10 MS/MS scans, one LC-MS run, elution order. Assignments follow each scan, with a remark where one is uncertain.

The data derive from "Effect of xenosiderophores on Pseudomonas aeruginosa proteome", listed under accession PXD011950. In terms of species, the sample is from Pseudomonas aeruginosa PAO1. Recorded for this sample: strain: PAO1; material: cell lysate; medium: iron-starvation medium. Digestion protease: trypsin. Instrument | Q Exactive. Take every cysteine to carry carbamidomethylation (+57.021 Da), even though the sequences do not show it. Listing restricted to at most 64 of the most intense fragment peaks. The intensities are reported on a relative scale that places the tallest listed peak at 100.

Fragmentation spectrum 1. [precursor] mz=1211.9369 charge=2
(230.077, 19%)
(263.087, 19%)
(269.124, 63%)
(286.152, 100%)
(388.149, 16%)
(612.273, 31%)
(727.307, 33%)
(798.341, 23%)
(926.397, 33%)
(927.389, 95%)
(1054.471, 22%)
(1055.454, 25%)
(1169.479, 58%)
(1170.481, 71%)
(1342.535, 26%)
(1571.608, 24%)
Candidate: ERPNDN[+0.9840]AEGADGDDNSDSDNADE
Confidence: 0.75
Could also be: ERPN[+0.9840]DNAEGADGDDNSDSDNADE 0.15
Species: Pseudomonas aeruginosa
Observed mass: 2421.859 Da
Assigned peaks, taking the likeliest candidate:
230.077 int. ND
263.087 y2
269.124 b2-NH3
286.152 b2
388.149 int. SDNA
612.273 b5
727.307 b6
798.341 b7
927.389 b8
1055.454 b10
1170.481 b11
1342.535 b13
1571.608 b15

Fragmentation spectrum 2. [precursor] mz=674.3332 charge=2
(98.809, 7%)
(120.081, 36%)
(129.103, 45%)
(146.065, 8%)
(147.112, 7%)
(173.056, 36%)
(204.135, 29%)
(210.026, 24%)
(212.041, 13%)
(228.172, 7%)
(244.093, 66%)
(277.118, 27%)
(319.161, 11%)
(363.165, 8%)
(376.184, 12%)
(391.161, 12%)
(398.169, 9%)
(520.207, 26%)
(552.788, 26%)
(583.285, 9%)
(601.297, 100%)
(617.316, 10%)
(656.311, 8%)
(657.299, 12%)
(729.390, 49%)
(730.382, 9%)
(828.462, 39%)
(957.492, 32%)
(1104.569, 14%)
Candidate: DGAFEVKPANN[+0.9840]GK
Confidence: 0.98
Species: Pseudomonas aeruginosa
Observed mass: 1346.652 Da
Assigned peaks:
120.081 imm F
129.103 y1-H2O
147.112 y1
173.056 b2
204.135 y2
228.172 int. VK
244.093 b3
277.118 int. FE
319.161 y3
363.165 a4
376.184 int. FEV
391.161 b4
398.169 int. PANN[+0.9840]
520.207 b5
552.788 y10 2+
601.297 y6
729.390 y7
828.462 y8
957.492 y9
1104.569 y10

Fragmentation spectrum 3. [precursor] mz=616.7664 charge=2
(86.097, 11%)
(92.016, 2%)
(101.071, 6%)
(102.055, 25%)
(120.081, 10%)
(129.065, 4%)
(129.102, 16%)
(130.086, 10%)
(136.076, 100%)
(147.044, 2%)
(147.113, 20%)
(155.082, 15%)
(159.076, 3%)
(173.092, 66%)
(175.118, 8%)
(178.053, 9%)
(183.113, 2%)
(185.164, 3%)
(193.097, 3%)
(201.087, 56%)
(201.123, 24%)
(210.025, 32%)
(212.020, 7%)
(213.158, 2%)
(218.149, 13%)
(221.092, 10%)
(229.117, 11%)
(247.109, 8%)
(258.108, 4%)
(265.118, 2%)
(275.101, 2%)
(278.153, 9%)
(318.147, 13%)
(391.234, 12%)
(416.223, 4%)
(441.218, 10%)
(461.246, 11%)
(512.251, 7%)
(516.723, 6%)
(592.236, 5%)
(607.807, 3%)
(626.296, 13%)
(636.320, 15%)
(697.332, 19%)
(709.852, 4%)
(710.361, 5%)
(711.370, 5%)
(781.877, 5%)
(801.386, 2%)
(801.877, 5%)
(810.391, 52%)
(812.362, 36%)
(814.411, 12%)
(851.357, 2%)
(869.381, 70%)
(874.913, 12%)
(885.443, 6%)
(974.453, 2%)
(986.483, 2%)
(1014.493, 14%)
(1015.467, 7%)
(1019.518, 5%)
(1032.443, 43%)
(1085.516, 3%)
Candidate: AEYGN[+0.9840]ANAYMK
Confidence: 0.99
Species: Pseudomonas aeruginosa
Observed mass: 1231.518 Da
Assigned peaks:
102.055 imm E
129.102 y1-H2O
130.086 y1-NH3
136.076 imm Y
147.113 y1
173.092 a2
193.097 int. YG-CO
201.087 b2
221.092 int. YG
278.153 y2
441.218 y3
512.251 y4
516.723 y9 2+
626.296 y5
697.332 y6
812.362 y7
869.381 y8
1032.443 y9

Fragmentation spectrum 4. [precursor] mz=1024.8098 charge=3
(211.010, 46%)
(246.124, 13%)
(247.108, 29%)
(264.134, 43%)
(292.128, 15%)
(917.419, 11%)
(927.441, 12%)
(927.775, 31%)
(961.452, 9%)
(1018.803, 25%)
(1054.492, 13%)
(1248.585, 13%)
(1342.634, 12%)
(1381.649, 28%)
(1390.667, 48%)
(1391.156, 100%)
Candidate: QYPSTSTTVEGHTDSVGTDAYN[+0.9840]QKLSER
Confidence: 0.40
Observed mass: 3071.408 Da
Assigned peaks:
264.134 a2
292.128 b2
927.775 y26 3+
961.452 y17 2+
1018.803 precursor-H2O 3+
1054.492 y19 2+
1248.585 y23 2+
1342.634 y25 2+
1391.156 y26 2+

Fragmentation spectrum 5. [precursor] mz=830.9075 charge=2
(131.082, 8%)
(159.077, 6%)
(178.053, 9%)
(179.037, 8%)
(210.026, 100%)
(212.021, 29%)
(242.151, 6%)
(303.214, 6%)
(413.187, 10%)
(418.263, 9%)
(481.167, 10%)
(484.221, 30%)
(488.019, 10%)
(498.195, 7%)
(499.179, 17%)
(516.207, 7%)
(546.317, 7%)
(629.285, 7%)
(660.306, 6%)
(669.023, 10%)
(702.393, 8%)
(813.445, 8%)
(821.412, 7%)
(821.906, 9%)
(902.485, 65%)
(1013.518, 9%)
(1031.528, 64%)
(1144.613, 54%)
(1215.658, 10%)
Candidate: SAGDNALEGGEIGWRK selected as M+1
Confidence: 0.90
Species: Pseudomonas aeruginosa
Observed mass: 1659.800 Da (M+1 peak)
Assigned peaks:
131.082 a2
159.077 b2
303.214 y2
498.195 b6-H2O
499.179 b6-NH3
516.207 b6
546.317 y4
629.285 b7
821.412 precursor-H2O 2+
821.906 precursor-NH3 2+
902.485 y8
1013.518 y9-H2O
1031.528 y9
1144.613 y10
1215.658 y11

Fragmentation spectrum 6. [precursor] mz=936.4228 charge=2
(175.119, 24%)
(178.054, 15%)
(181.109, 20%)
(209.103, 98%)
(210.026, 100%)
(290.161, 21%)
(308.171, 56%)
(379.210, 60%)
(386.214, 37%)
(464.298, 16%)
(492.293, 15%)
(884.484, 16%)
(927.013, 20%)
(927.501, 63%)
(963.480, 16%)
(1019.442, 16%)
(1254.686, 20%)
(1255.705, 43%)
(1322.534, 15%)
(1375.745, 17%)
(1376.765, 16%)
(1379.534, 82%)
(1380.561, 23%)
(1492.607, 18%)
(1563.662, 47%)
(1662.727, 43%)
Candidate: HAVALGGMDDVCCVPNR selected as M+1
Confidence: 0.99
Species: Pseudomonas aeruginosa
Observed mass: 1870.831 Da (M+1 peak)
Assigned peaks:
175.119 y1
181.109 a2
209.103 b2
290.161 b3-H2O
308.171 b3
379.210 b4
386.214 y3
464.298 a5
492.293 b5
1019.442 y8
1322.534 y11
1379.534 y12
1492.607 y13
1563.662 y14
1662.727 y15

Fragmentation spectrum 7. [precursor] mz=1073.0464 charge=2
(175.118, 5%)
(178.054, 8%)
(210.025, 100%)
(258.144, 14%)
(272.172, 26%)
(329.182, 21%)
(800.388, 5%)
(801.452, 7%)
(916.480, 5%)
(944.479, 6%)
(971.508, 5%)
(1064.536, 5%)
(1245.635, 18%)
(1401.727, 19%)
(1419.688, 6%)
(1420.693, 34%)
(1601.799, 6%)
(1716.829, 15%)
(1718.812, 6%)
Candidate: SVAAVDAEGVTLDDGQRIEAK selected as M+1
Confidence: 0.90
Species: Pseudomonas aeruginosa
Observed mass: 2144.078 Da (M+1 peak)
Assigned peaks:
258.144 b3
329.182 b4
801.452 y7
916.480 y8
1245.635 y11
1401.727 y13
1601.799 y15
1716.829 y16

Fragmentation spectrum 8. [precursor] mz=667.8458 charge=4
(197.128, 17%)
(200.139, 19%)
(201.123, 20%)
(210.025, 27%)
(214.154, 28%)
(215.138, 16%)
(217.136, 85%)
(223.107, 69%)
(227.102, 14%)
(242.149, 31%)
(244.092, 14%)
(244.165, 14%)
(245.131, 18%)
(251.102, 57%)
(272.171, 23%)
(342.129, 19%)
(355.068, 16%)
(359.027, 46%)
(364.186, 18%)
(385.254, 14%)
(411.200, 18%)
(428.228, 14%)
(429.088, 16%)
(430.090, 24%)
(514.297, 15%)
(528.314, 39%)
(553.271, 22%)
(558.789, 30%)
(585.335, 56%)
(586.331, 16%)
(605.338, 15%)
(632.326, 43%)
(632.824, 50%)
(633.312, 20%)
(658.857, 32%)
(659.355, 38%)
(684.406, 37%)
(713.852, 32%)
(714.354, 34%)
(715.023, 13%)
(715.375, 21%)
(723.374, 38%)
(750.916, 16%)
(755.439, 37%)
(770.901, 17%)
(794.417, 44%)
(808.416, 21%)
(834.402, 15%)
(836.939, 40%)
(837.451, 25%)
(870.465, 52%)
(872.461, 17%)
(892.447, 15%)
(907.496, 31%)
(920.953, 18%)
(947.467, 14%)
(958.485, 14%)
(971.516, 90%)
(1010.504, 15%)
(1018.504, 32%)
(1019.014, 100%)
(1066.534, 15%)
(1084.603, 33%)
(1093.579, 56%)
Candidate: MITSAKPVGDQLYFGSLENDRIGR selected as M+1
Confidence: 0.60
Observed mass: 2667.354 Da (M+1 peak)
Assigned peaks:
217.136 a2
245.131 b2
558.789 y10 2+
632.326 y11 2+
632.824 y11 2+ iso1
713.852 y12 2+
714.354 y12 2+ iso1
808.416 y22 3+
1018.504 y18 2+
1019.014 y18 2+ iso1

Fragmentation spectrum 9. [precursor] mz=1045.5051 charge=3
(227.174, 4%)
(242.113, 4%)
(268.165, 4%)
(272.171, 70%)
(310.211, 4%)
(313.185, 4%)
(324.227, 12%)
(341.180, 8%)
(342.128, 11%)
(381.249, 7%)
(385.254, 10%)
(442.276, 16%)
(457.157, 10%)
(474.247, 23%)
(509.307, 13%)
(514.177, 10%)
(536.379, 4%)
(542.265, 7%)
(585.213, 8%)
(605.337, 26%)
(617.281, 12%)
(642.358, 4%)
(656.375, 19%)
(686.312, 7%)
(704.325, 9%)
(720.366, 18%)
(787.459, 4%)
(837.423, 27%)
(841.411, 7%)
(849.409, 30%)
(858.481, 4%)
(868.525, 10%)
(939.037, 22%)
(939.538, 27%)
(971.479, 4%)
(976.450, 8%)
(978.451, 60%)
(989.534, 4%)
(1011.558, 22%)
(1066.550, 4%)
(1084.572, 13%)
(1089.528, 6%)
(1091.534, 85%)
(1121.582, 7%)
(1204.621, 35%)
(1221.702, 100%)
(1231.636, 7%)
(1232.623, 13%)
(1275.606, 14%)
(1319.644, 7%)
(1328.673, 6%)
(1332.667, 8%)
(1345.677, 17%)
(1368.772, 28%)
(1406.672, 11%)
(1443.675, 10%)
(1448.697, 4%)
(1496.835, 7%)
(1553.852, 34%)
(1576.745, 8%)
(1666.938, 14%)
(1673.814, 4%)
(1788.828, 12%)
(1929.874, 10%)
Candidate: GSPVFESPLGLFNPDEDGAILEEDYGIPR selected as M+1
Confidence: 0.99
Species: Pseudomonas aeruginosa
Observed mass: 3133.493 Da (M+1 peak)
Assigned peaks:
227.174 int. IL
242.113 b3
268.165 int. PLG
272.171 y2
313.185 a4
341.180 b4
342.128 int. PDE
381.249 int. PLGL
385.254 y3
442.276 y4
457.157 int. PDED
514.177 int. PDEDG
585.213 int. PDEDGA
605.337 y5
642.358 int. PLGLFN
686.312 b7-H2O
704.325 b7
720.366 y6
849.409 y7
971.479 b10
978.451 y8
1066.550 b11-H2O
1084.572 b11
1091.534 y9
1204.621 y10
1231.636 b12
1332.667 y12
1345.677 b13
1576.745 y14
1788.828 y16
1929.874 b19

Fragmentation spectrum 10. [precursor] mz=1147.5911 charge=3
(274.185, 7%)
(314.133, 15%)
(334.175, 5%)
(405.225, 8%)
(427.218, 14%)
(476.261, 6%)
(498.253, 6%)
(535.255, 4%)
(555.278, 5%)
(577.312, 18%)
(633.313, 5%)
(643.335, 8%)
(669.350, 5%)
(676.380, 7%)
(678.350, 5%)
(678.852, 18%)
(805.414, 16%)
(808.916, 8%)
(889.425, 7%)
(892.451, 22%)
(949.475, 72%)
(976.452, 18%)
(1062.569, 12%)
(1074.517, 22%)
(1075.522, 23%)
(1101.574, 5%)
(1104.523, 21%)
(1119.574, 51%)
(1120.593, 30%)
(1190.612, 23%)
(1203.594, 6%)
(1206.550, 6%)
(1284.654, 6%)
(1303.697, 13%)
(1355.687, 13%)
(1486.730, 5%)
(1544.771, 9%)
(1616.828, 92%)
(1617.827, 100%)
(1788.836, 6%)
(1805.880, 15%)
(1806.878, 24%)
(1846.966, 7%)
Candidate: VSSGGFGPSLNAPLAM[+15.9949]GYVPSELAGLGSEVTAMVR selected as M+3
Confidence: 0.90
Species: Pseudomonas aeruginosa
Observed mass: 3439.751 Da (M+3 peak)
Assigned peaks:
274.185 y2
314.133 int. PSE
405.225 y3
427.218 int. PSEL
476.261 y4
498.253 int. PSELA
535.255 b6
555.278 int. PSELAG
577.312 y5
676.380 y6
805.414 y7
808.916 y16 2+
889.425 b10
892.451 y8
949.475 y9
1062.569 y10
1074.517 b12
1075.522 b12 iso1
1101.574 y11-H2O
1119.574 y11
1190.612 y12
1284.654 b14
1303.697 y13
1355.687 b15
1616.828 y16
1617.827 y16 iso1